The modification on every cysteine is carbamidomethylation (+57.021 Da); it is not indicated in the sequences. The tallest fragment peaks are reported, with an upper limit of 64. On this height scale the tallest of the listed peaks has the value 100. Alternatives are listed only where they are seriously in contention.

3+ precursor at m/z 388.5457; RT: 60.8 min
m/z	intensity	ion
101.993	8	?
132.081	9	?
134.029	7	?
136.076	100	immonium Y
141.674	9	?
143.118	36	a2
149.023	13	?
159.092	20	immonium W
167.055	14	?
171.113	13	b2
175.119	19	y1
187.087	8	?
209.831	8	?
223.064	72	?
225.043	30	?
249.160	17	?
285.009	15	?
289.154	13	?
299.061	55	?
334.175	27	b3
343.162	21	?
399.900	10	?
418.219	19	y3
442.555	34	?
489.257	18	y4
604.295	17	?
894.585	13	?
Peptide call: AVYLLDAGWR
Match confidence: 99%
Other candidates: none
Modifications: none | Calculated monoisotopic mass: 1162.6135 Da | Error: +1.5 ppm | Bond coverage: 5 of 9 | Protein: Multiple sugar transport system substrate-binding protein (HMPREF9195_01391, A0AA87NRL8) | Location: 271-280 | Residues whose order the peaks leave open: A1-V2, L4-D6, G8-W9

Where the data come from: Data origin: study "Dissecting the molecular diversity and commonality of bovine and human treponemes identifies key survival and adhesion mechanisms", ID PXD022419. Sample conditions: material: cell pellet. Proteins were cut into peptides with trypsin. The mass spectrometer used for acquisition was Q Exactive.